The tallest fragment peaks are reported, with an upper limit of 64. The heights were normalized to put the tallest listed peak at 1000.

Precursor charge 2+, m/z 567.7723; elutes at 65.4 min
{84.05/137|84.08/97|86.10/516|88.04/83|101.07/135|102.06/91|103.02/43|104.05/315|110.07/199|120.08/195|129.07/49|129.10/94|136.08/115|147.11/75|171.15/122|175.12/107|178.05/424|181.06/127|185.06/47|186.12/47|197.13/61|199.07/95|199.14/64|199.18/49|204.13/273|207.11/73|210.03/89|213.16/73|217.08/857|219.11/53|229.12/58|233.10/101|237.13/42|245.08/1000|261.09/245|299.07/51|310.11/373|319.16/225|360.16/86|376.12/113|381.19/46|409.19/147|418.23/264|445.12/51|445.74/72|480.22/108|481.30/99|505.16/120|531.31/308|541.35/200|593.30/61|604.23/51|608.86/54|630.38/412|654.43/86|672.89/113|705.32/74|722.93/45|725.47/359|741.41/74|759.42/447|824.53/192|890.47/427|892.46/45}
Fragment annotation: 147.11 (y1 +K) | 204.13 (y2 +G) | 319.16 (y3 +D) | 418.23 (y4 +V) | 531.31 (y5 +I) | 630.38 (y6 +V) | 759.42 (y7 +E) | 890.47 (y8 +M) | 445.74 (y8++) | 245.08 (b2 +DE) | 376.12 (b3 +M) | 505.16 (b4 +E) | 604.23 (b5 +V) | 129.10 (y1-H2O) | 186.12 (y2-H2O) | 741.41 (y7-H2O) | 88.04 (a1) | 217.08 (a2) | 213.16 (internal VI) | 229.12 (internal EV) | 233.10 (internal EM-CO) | 261.09 (internal EM) | 360.16 (internal MEV) | 84.05 (imm. E-H2O) | 84.08 (imm. K-NH3) | 86.10 (imm. L/I) | 102.06 (imm. E) | 104.05 (imm. M)
ID: DEMEVIVDGK (high)
Mods: none; Theoretical neutral mass: 1133.5274 Da; Precursor error: +2.3 ppm; Share of listed intensity explained: 61%; Observed mass: 1133.530 Da; Residues whose order the peaks leave open: D1-E2

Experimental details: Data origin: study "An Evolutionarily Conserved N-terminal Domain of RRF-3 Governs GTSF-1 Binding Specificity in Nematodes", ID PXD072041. Species in the dataset: Caenorhabditis briggsae and Pristionchus pacificus. The sample: material: whole animals (gravid adults); genotype: wild type; treatment: IgG control (rabbit IgG); time: adult; extract: immunoprecipitation. Digestion was done with trypsin. MS instrument: Q Exactive Plus | fragmentation: HCD.